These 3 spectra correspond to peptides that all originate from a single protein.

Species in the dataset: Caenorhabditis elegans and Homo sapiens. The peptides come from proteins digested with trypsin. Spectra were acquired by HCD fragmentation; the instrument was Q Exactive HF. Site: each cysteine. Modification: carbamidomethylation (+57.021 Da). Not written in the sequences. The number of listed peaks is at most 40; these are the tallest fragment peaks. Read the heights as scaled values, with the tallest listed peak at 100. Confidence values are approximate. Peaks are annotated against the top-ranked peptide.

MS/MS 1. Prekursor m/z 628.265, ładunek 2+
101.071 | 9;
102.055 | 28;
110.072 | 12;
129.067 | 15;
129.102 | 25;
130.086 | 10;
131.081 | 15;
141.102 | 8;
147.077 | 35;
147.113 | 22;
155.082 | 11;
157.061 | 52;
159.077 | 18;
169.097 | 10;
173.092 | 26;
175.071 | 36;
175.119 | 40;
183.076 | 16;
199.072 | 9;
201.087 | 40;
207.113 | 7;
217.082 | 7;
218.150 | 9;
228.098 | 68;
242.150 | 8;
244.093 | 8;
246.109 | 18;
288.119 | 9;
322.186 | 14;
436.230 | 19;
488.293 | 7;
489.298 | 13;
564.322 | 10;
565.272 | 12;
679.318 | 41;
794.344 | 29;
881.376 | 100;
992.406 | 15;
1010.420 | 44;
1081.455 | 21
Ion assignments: 175.119 y1 | 322.186 y2 | 436.230 y3 | 565.272 y4 | 679.318 y5 | 794.344 y6 | 881.376 y7 | 1010.420 y8 | 1081.455 y9 | 175.071 b2 | 246.109 b3 | 992.406 y8-H2O | 157.061 b2-H2O | 228.098 b3-H2O | 147.077 a2 | 131.081 internal-SA-CO | 159.077 internal-SA | 173.092 internal-AE-CO | 183.076 internal-AE-H2O | 199.072 internal-ES-H2O | 201.087 internal-AE | 217.082 internal-ES | 244.093 internal-NE | 288.119 internal-SAE | 102.055 immonium E
Rank 1: SSAESDNENFR (confidence 99%)

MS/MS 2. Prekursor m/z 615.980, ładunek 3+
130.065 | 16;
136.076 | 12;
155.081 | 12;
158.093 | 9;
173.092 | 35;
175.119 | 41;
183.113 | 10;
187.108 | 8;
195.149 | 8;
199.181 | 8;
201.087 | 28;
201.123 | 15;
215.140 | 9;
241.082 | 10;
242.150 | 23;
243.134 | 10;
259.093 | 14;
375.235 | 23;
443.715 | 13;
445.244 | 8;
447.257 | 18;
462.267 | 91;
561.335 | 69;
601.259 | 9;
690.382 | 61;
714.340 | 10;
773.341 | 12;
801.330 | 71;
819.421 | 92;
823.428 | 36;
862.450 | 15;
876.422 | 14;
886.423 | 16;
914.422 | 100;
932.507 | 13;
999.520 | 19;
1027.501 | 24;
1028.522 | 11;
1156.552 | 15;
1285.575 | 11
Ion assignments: 175.119 y1 | 375.235 y3 | 462.267 y4 | 561.335 y5 | 690.382 y6 | 819.421 y7 | 932.507 y8 | 823.428 y14^2 | 201.087 b2 | 801.330 b7 | 914.422 b8 | 1027.501 b9 | 1156.552 b10 | 158.093 y1-NH3 | 445.244 y4-NH3 | 173.092 a2 | 773.341 a7 | 886.423 a8 | 183.113 internal-SL-H2O | 187.108 internal-VS | 201.123 internal-SL | 215.140 internal-EL-CO | 241.082 internal-EE-H2O | 243.134 internal-EL | 259.093 internal-EE
Rank 1: AEAERDELIEEVSSLR (confidence 99%)

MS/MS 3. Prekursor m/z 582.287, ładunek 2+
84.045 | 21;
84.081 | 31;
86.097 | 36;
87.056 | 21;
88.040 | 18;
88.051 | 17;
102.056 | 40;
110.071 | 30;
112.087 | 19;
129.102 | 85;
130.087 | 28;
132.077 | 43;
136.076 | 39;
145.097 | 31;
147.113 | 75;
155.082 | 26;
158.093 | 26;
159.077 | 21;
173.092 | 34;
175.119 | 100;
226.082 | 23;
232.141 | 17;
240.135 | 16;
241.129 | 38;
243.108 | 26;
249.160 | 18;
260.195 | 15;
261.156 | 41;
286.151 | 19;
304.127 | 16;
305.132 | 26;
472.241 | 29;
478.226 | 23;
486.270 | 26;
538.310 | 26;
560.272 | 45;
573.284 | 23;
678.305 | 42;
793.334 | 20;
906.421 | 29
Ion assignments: 175.119 y1 | 478.226 y4 | 678.305 y6 | 793.334 y7 | 906.421 y8 | 486.270 b4 | 158.093 y1-NH3 | 286.151 y2-H2O | 241.129 b2-NH3 | 573.284 precursor-H2O^2 | 84.045 immonium E-H2O | 86.097 immonium L/I | 88.040 immonium D | 102.056 immonium E | 112.087 immonium R-NH3
Rank 1: TRLDAESSER (confidence 99%)

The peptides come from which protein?
Non-muscle myosin heavy chain II (nmy-2, Q22869, Caenorhabditis elegans).